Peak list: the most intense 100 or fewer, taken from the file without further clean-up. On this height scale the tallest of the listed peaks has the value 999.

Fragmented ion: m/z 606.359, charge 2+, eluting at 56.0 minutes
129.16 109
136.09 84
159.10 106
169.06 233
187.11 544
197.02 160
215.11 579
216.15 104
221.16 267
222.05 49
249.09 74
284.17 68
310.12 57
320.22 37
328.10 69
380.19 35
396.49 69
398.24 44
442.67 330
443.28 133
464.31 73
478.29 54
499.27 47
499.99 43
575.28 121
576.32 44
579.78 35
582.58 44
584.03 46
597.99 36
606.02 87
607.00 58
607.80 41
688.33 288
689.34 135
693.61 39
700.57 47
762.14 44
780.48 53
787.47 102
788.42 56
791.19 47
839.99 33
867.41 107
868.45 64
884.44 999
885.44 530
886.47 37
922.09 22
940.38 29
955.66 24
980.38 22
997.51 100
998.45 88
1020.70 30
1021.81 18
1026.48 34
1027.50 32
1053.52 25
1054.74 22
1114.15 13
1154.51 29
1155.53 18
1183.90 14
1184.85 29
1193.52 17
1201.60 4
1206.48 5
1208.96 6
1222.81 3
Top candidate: TLLPVLNTNAR, firm
PTMs: none | Molecular formula: C53H94N16O16 | Calculated monoisotopic mass: 1210.7034 Da | Backbone bonds with an ion: 5 of 10 | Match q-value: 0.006 | Residues the ladder does not order: T1-L2, N7-R11
Annotation:
- 187.11: a2
- 197.02: b2-H2O
- 215.11: b2
- 310.12: b3-H2O
- 328.10: b3
- 442.67: y8(2+)
- 499.27: y9(2+)
- 575.28: y5
- 576.32: y5 iso1
- 688.33: y6
- 689.34: y6 iso1
- 787.47: y7
- 788.42: y7 iso1
- 867.41: y8-NH3
- 868.45: y8-NH3 iso1
- 884.44: y8
- 885.44: y8 iso1
- 997.51: y9

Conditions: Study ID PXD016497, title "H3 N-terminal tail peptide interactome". In terms of species, the sample is from Xenopus laevis. The sample: material: egg extract; extract: biotinylated H3.3 N-terminal tail peptide pull-down, streptavidin beads. The proteins had been digested by trypsin. Instrument: Orbitrap Fusion; fragmentation: HCD. The fragment scans are low resolution (about ±0.5 m/z).